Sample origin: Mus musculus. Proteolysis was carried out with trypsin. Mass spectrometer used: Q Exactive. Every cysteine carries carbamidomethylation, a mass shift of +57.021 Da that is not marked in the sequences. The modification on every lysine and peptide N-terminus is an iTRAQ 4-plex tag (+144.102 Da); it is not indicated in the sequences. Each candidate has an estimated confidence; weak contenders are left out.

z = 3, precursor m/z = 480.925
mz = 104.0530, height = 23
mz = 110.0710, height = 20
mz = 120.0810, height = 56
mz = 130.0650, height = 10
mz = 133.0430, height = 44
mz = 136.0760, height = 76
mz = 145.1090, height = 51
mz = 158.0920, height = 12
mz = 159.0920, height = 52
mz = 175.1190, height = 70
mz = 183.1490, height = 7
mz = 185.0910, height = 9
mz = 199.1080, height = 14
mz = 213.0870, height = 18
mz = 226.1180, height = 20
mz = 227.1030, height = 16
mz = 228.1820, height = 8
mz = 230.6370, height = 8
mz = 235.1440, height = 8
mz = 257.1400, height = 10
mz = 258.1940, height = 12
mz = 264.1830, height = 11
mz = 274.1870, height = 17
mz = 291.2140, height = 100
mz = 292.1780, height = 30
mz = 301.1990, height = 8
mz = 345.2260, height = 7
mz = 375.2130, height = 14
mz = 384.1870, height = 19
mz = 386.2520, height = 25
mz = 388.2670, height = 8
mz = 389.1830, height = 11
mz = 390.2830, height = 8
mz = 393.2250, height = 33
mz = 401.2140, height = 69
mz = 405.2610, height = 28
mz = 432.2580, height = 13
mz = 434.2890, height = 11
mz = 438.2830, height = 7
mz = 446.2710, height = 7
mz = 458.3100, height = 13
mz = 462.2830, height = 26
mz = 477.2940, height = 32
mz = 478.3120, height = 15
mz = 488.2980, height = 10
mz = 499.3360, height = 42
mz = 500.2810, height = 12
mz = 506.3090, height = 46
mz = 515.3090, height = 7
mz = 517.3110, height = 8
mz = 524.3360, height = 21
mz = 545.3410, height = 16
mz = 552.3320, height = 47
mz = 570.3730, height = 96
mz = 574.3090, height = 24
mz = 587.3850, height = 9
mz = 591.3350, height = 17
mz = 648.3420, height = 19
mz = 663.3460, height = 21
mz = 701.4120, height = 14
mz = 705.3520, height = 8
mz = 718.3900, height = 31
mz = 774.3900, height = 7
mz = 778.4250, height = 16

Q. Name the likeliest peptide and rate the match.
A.
1. FLFPEYVPER (confident, 98%)

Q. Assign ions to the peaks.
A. 120.08 -> immonium F | 136.08 -> immonium Y | 145.11 -> intact tag | 158.09 -> y1-NH3 | 175.12 -> y1 | 264.18 -> a1 | 292.18 -> b1 | 384.19 -> y3-NH3 | 401.21 -> y3 | 405.26 -> b2 | 500.28 -> y4 | 524.34 -> a3 | 552.33 -> b3 | 663.35 -> y5 | 778.43 -> b5

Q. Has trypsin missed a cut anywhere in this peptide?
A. There are none.

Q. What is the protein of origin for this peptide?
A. Nitric oxide-associated protein 1 (Noa1, Q9JJG9), residues 71 to 80.

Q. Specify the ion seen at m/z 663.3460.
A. The peak at m/z 663.3460 is assigned to y5, which represents the last 5 residues (YVPER), charge 1+.

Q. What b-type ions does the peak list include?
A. b1, b2, b3 and b5.